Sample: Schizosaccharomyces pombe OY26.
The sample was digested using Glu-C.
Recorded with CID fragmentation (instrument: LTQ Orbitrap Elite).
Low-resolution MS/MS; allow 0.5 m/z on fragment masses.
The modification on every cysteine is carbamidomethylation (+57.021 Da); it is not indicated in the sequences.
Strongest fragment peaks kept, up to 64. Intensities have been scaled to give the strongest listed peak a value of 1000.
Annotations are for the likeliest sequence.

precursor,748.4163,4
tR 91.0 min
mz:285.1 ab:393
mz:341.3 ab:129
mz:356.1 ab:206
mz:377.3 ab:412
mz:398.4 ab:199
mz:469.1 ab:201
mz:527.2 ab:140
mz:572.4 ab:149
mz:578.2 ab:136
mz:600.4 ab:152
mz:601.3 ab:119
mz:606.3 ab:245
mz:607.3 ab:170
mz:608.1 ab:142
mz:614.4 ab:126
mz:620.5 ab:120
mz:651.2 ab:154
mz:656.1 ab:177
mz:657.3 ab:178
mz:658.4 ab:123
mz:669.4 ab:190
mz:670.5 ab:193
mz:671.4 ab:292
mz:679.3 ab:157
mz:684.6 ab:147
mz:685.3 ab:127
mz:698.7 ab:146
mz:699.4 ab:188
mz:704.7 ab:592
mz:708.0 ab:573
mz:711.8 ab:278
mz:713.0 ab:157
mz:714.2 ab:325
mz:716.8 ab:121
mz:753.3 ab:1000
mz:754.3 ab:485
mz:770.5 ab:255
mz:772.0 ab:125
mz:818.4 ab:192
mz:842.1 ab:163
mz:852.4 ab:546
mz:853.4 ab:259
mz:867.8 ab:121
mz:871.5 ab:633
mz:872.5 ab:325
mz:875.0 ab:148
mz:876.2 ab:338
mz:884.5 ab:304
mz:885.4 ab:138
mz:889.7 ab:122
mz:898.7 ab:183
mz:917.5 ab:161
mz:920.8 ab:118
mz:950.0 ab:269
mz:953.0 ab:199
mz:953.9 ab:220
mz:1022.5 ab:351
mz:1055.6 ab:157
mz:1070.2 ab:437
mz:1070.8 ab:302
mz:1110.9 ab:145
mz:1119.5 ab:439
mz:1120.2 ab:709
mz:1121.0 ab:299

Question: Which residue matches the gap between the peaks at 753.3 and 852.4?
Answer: For a gap of 99.1, the match is valine (V), with residue mass 99.1.

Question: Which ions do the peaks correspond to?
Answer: 753.3 is y6 | 871.5 is b9 | 852.4 is y7 | 754.3 is y6 isotope | 1119.5 is b23++ | 1070.2 is b22++ | 377.3 is y6++ | 285.1 is y2 | 1022.5 is y9 | 876.2 is b18-H2O++ | 872.5 is b9 isotope | 770.5 is b16++ | 953.0 is y18++ | 818.4 is y15++ | 669.4 is b7 | 917.5 is y26+++ | 572.4 is b12++ | 875.0 is y16++ | 527.2 is y4 | 341.3 is b4 | 920.8 is b19++

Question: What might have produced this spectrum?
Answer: GAIVKSISDSKGVLIAKTAEGLVPEEIHE
Match confidence: 0.99
Next best: none close

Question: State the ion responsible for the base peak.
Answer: The peak at m/z 753.3 belongs to y6, i.e. the last 6 residues (PEEIHE), charge 1+.